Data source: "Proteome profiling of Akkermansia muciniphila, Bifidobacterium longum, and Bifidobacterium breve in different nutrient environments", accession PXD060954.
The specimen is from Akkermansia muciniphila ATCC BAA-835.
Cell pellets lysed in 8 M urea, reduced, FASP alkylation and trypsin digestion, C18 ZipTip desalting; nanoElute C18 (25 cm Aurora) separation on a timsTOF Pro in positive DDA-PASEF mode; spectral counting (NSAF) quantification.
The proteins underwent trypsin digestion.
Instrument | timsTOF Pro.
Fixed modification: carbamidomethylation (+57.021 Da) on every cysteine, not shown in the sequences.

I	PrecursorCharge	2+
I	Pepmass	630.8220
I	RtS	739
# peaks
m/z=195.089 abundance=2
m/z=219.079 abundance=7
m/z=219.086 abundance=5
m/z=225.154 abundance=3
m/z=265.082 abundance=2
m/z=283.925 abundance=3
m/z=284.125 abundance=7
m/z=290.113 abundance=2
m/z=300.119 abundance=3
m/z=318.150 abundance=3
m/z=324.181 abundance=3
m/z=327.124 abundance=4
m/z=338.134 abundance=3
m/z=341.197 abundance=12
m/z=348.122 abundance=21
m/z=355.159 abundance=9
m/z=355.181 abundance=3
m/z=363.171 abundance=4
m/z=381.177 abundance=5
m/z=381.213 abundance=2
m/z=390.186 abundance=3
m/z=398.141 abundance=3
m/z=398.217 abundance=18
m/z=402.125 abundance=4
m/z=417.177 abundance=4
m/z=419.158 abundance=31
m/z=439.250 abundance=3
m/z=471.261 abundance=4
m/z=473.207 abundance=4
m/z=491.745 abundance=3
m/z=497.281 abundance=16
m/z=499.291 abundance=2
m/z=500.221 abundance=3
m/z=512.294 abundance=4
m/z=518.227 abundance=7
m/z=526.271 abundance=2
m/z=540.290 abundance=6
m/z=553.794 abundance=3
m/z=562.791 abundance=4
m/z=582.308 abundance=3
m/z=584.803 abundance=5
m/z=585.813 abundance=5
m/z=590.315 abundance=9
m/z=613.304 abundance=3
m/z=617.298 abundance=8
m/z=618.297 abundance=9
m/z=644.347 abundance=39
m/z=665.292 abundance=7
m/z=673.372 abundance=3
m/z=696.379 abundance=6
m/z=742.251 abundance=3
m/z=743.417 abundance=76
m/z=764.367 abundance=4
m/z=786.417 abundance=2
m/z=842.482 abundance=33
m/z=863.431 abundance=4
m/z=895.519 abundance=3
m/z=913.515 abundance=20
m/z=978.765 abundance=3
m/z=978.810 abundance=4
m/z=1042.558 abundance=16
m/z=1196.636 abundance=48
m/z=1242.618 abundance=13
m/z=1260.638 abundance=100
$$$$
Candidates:
* M(ox)AEAVVFVGHGK | 0.99
PTMs: oxidation on M1
Calculated mass: 1259.6332 Da
Precursor error: -3.0 ppm
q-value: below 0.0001
From protein: Inositol-1-monophosphatase (Amuc_1242, B2URI2)
Location: 147-158
Protein's organism: Akkermansia muciniphila
Measured neutral mass: 1259.629 Da
What each peak is: precursor 1260.638; y7 743.417; y6 644.347; y8 842.482; b4 419.158; b3 348.122; y9 913.515; y4 398.217; y5 497.281; y10 1042.558; y3 341.197; b4-CH4SO 355.159; b6 617.298; b2 219.079; b3-CH4SO 284.125; b5 518.227; b7 764.367; b8 863.431; b5-H2O 500.221